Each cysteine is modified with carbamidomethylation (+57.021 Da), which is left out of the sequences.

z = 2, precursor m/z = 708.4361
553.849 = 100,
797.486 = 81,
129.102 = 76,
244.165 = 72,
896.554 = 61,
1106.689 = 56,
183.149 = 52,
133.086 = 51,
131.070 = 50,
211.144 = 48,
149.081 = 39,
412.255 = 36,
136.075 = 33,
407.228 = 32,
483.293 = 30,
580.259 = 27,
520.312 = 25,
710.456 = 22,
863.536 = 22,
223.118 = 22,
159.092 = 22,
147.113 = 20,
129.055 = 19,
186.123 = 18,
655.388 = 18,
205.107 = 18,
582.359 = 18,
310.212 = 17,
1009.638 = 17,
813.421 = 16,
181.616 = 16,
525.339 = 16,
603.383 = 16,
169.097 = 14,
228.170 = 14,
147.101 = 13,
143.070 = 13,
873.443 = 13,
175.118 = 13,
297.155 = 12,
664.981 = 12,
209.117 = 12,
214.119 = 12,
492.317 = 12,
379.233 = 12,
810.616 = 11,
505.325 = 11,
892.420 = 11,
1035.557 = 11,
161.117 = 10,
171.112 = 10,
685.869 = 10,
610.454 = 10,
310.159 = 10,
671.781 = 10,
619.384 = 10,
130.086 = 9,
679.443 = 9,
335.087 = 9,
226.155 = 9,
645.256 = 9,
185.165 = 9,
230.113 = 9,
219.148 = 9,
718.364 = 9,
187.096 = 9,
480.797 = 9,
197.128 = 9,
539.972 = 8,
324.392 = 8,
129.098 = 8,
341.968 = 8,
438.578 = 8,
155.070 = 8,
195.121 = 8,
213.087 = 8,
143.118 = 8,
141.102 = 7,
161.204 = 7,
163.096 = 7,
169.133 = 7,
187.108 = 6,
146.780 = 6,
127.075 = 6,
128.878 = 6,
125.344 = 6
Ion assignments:
129.102	y1-H2O
130.086	y1-NH3
147.113	y1
226.155	y2-H2O
244.165	y2
310.212	VPL internal
379.233	a4
407.228	b4
412.255	y4
483.293	y5
492.317	a5
505.325	y10^2
520.312	b5
525.339	PLVSK internal
553.849	y11^2
582.359	y6
603.383	y12^2
619.384	b6
710.456	y7
797.486	y8
896.554	y9
1009.638	y10
1106.689	y11
First choice: [Gln->pyro-Glu]-QVVPLVSKVAPAPK
Est. probability: 99%
Calculated monoisotopic mass: 1414.8548 Da
Error: +2.0 ppm
Share of listed intensity explained: 45%
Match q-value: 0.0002
Precursor neutral mass: 1414.858 Da

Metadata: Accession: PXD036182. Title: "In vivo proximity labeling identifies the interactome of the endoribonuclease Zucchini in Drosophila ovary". Taxon: Drosophila melanogaster. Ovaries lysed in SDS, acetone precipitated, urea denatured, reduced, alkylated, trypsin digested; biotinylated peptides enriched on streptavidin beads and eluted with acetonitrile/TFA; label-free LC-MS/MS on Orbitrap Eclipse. Enzyme: trypsin. Acquisition: HCD on Orbitrap Eclipse.